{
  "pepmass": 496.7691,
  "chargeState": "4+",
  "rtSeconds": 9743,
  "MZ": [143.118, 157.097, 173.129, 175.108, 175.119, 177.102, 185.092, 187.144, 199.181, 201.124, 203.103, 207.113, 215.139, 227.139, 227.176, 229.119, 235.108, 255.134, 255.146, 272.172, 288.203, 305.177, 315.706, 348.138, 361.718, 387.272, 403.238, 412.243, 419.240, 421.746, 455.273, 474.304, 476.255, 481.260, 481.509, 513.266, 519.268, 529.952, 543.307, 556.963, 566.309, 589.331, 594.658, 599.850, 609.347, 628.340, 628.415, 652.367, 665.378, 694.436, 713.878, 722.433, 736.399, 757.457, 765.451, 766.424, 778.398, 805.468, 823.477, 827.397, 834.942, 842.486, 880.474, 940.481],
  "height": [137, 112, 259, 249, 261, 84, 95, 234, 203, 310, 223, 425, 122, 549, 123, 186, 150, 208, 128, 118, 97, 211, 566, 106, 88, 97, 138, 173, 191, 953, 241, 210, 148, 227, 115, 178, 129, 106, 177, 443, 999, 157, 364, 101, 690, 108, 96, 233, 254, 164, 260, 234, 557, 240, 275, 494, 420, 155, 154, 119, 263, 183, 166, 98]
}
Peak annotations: 421.746 y7 2+, 315.706 y5 2+, 556.963 y13 3+, 778.398 y12 2+, 594.658 y14 3+, 834.942 y13 2+, 175.119 y1, 713.878 y11 2+, 175.108 a2, 203.103 b2, 842.486 y7, 543.307 y9 2+, 476.255 y11 3+, 519.268 y12 3+, 628.340 y15 3+, 599.850 y10 2+, 940.481 y8-NH3, 185.092 b2-H2O
Call: TTILEC[Nethylmaleimide]LKDPDVSIRR, confident, 99%
Intensity explained: 32%; Bond coverage: 10 of 15; Taxon: Drosophila melanogaster

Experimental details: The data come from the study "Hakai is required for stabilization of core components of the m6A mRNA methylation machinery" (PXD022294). Sample source (organism): Drosophila melanogaster. The sample: strain: S2R+; material: cells; genotype: control knockdown (lacZ dsRNA). The enzyme used for digestion was trypsin. Instrument = Q Exactive Plus; fragmentation = HCD.